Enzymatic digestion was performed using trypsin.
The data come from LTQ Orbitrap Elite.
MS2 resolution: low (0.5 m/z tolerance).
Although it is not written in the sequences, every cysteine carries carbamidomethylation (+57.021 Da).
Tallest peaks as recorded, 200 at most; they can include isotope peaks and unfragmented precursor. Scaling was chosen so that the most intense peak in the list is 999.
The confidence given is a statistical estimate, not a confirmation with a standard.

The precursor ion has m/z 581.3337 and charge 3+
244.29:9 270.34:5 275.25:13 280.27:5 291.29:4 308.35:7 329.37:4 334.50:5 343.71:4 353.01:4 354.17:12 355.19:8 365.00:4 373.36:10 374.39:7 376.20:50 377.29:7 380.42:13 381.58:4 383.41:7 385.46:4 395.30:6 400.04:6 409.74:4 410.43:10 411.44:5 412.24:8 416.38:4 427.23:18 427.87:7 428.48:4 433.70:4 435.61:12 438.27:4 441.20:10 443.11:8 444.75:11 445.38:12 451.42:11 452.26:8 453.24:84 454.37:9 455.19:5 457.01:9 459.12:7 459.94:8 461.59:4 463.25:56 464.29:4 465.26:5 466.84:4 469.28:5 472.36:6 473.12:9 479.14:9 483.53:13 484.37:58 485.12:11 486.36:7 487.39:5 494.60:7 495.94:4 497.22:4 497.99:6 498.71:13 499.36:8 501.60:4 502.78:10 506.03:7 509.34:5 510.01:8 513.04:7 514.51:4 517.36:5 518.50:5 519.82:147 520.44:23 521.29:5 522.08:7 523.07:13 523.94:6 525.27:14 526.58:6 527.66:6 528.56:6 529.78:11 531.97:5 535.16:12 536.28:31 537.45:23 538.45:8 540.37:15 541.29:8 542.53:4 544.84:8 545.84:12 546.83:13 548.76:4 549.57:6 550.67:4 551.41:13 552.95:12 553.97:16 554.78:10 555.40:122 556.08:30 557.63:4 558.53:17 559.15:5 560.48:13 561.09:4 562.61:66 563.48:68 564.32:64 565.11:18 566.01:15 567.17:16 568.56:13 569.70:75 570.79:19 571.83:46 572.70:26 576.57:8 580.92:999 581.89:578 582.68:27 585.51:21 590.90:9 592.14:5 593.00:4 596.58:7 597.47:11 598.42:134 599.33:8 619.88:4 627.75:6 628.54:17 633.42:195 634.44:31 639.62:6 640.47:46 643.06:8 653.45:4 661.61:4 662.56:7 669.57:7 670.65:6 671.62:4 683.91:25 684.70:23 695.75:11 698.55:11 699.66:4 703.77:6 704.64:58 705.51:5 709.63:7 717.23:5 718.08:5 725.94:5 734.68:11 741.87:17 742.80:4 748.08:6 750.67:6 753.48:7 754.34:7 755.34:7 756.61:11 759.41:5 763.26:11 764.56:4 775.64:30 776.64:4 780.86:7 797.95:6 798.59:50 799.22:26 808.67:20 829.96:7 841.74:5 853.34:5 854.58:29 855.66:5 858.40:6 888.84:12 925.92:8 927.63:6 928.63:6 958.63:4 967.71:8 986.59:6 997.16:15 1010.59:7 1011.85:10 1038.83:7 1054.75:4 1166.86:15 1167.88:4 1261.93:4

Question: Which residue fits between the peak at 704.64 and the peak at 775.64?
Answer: The step is 71.00; alanine (A) has residue mass 71.04 and matches it.

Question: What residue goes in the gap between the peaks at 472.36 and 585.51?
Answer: The spacing of 113.15 matches leucine or isoleucine (L/I), whose residue mass is 113.08.

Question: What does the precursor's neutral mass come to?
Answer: The calculation (m/z − 1.00728) × 3 returns 1740.979 Da.

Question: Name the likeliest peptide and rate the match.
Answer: ASNQAILGVLAAGLSTGAK
Reliability: confident

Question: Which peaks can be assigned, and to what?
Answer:
ion	m/z
y3	275.25
y4	376.20
y5	463.25
y7	633.42
y8	704.64
y9	775.64
b5	472.36
b6	585.51
b7	698.55
b9	854.58
b10	967.71
b10²⁺	484.37
b11²⁺	519.82
b12²⁺	555.40
b14²⁺	640.47
b15²⁺	683.91
b18²⁺	798.59
y6-H2O	558.53
y4 isotope	377.29
y5 isotope	464.29
y7 isotope	634.44
b7 isotope	699.66
y8 isotope	705.51
y9 isotope	776.64
b9 isotope	855.66

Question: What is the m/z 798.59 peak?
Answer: m/z 798.59, ion b18²⁺, the first 18 residues (ASNQAILGVLAAGLSTGA), charge 2+.

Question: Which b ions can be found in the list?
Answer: b5, b6, b7, b9, b10, b11, b12, b14, b15 and b18.

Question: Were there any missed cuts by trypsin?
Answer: There are none.